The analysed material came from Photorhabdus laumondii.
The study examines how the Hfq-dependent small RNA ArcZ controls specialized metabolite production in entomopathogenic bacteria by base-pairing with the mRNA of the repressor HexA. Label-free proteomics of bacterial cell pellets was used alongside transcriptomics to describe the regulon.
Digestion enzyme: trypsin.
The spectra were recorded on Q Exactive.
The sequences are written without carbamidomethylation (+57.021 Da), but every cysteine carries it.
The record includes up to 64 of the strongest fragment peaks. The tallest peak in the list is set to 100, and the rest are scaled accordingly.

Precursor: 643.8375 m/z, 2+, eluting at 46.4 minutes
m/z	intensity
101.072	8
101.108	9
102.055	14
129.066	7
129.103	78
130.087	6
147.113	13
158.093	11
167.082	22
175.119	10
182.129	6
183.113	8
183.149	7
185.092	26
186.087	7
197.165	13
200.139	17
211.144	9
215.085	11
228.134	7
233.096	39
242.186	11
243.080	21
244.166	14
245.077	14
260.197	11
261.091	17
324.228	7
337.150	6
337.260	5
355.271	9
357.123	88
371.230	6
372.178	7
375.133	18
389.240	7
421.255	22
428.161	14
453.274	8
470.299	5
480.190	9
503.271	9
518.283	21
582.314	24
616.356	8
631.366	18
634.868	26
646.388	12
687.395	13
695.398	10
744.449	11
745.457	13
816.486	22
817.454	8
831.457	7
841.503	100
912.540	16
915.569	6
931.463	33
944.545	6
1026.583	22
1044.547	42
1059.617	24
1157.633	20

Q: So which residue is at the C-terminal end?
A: The residue is lysine (K).

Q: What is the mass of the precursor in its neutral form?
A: 1285.660 Da, obtained as 2 × (m/z − 1.00728).

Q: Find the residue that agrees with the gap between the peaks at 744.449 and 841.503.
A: The distance between the peaks is 97.054, which fits the residue mass of proline (P), 97.053.

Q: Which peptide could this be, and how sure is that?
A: EMNAPLIEEIK 0.99

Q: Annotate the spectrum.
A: 147.113 -> y1, 260.197 -> y2, 389.240 -> y3, 518.283 -> y4, 631.366 -> y5, 744.449 -> y6, 841.503 -> y7, 421.255 -> y7^2, 912.540 -> y8, 1026.583 -> y9, 1157.633 -> y10, 261.091 -> b2, 375.133 -> b3, 129.103 -> y1-H2O, 130.087 -> y1-NH3, 371.230 -> y3-H2O, 243.080 -> b2-H2O, 357.123 -> b3-H2O, 428.161 -> b4-H2O, 102.055 -> a1, 233.096 -> a2, 158.093 -> int(NA-CO), 183.149 -> int(PL-CO), 186.087 -> int(NA), 211.144 -> int(PL), 324.228 -> int(PLI), 372.178 -> int(IEE), 453.274 -> int(PLIE), 582.314 -> int(PLIEE), 695.398 -> int(PLIEEI), 101.108 -> Imm-K
Likely interfering peptide: KLIDEAIAWAR (2+), giving 175.119 -> y1, 242.186 -> b2, 355.271 -> b3, 470.299 -> b4, 503.271 -> y4, 616.356 -> y5, 687.395 -> y6, 931.463 -> y8, 1044.547 -> y9